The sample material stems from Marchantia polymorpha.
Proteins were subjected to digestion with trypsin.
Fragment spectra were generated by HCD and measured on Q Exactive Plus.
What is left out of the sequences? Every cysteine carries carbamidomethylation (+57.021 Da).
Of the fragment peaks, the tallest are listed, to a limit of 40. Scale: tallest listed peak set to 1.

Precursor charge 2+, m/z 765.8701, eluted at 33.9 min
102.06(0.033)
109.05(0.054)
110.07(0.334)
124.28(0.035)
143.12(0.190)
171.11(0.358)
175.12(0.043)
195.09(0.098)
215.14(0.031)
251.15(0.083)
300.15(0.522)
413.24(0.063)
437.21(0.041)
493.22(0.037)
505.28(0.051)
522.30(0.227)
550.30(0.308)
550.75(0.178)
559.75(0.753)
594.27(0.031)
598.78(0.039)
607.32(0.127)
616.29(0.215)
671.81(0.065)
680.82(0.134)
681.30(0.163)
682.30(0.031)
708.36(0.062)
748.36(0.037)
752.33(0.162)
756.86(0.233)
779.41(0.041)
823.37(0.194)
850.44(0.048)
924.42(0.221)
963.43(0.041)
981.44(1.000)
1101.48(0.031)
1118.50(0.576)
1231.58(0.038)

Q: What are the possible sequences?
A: {"GIEIHGTAASTCTGR": "99%"}

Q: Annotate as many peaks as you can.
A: 175.12 (y1); 493.22 (y4); 594.27 (y5); 681.30 (y6); 752.33 (y7); 823.37 (y8); 924.42 (y9); 981.44 (y10); 1118.50 (y11); 559.75 (y11++); 1231.58 (y12); 616.29 (y12++); 680.82 (y13++); 171.11 (b2); 300.15 (b3); 413.24 (b4); 550.30 (b5); 607.32 (b6); 708.36 (b7); 779.41 (b8); 850.44 (b9); 963.43 (y10-H2O); 1101.48 (y11-NH3); 550.75 (y11-H2O++); 671.81 (y13-H2O++); 143.12 (a2); 522.30 (a5); 756.86 (precursor-H2O++); 195.09 (HG internal); 251.15 (IH internal); 437.21 (EIHG internal); 102.06 (Imm-E); 110.07 (Imm-H)

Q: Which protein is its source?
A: glutathione transferase (AXG93_412s1020, A0A176VP93), residues 2 to 16.

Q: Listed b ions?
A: b2, b3, b4, b5, b6, b7, b8 and b9.

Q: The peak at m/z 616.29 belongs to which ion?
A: For m/z 616.29, the assignment is y12++: the last 12 residues (IHGTAASTCTGR), charge 2+.